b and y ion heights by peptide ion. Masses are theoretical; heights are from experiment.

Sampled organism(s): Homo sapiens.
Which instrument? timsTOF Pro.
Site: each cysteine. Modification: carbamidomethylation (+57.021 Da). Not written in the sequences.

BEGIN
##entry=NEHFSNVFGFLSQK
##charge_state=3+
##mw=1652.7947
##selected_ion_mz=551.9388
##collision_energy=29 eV
Peak m/z;Int.;assignment
275.171;35;y2
362.203;50;y3
365.151;41;b6^2
381.152;79;b3
413.727;51;y7^2
475.287;58;y4
528.220;42;b4
615.252;33;b5
622.356;42;y5
679.377;100;y6
729.295;43;b6
754.352;21;b13^2
826.446;48;y7
828.363;42;b7
975.432;23;b8
END

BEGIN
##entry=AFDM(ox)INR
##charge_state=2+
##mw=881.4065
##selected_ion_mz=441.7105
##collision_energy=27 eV
Peak m/z;Int.;assignment
219.113;61;b2
289.162;32;y2
334.140;59;b3
402.246;25;y3
481.175;27;b4
549.281;31;y4
594.259;21;b5
664.308;100;y5
811.377;39;y6
END

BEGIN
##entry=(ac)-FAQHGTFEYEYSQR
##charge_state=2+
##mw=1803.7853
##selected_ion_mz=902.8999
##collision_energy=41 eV
Peak m/z;Int.;assignment
389.182;62;b3
390.210;54;y3
526.241;98;b4
553.273;100;y4
583.262;68;b5
682.315;51;y5
684.310;67;b6
831.378;83;b7
845.379;71;y6
960.421;16;b8
974.421;32;y7
1121.490;49;y8
1222.537;40;y9
1252.527;37;b10
1279.559;52;y10
1416.618;54;y11
1544.676;56;y12
END

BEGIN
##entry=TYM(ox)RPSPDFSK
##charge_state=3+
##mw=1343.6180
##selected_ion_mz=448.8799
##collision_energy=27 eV
Peak m/z;Int.;assignment
234.145;30;y2
381.213;35;y3
412.154;16;b3
467.243;28;y8^2
496.240;43;y4
540.761;100;y9^2
568.255;28;b4
593.293;41;y5
622.292;66;y10^2
665.308;14;b5
680.325;26;y6
777.378;20;y7
964.419;14;b8
END

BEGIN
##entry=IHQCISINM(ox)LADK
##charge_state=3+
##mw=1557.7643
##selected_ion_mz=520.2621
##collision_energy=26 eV
Peak m/z;Int.;assignment
251.150;54;b2
262.140;75;y2
333.177;37;y3
370.181;41;b6^2
379.209;29;b3
446.261;37;y4
539.240;65;b4
557.263;37;b9^2
593.296;59;y5
652.324;35;b5
707.339;100;y6
723.347;24;y12^2
739.356;48;b6
820.423;6;y7
852.440;21;b7
907.455;44;y8
966.483;28;b8
1020.539;19;y9
END

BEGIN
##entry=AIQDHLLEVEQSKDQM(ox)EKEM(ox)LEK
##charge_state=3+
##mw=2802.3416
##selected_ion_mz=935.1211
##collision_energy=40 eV
Peak m/z;Int.;assignment
389.239;32;y3
565.273;93;b5
599.278;53;y9^2
665.317;38;y5
678.357;30;b6
764.355;11;y12^2
791.441;28;b7
920.484;45;b8
941.454;93;b16^2
1006.961;69;y16^2
1063.503;29;y17^2
1120.045;100;y18^2
1148.595;28;b10
1246.088;56;y20^2
1363.685;49;b12
1606.807;46;b14
END

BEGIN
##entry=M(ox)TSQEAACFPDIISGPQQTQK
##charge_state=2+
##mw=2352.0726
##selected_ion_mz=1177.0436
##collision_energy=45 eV
Peak m/z;Int.;assignment
376.219;37;y3
464.181;50;b4
504.278;41;y4
593.224;54;b5
664.261;46;b6
729.389;19;y6
735.298;39;b7
786.410;48;y7
873.442;80;y8
895.328;18;b8
986.527;33;y9
1042.397;34;b9
1099.611;24;y10
1254.477;16;b11
1311.690;100;y12
1367.561;7;b12
1480.645;14;b13
1567.677;32;b14
1618.789;18;y14
1689.827;7;y15
END

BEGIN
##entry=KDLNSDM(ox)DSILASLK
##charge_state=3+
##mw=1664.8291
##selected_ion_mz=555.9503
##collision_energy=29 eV
Peak m/z;Int.;assignment
347.229;100;y3
418.266;71;y4
511.708;46;b9^2
531.350;68;y5
558.288;22;b5
673.315;70;b6
731.466;37;y7
820.351;33;b7
846.493;18;y8
1022.410;40;b9
END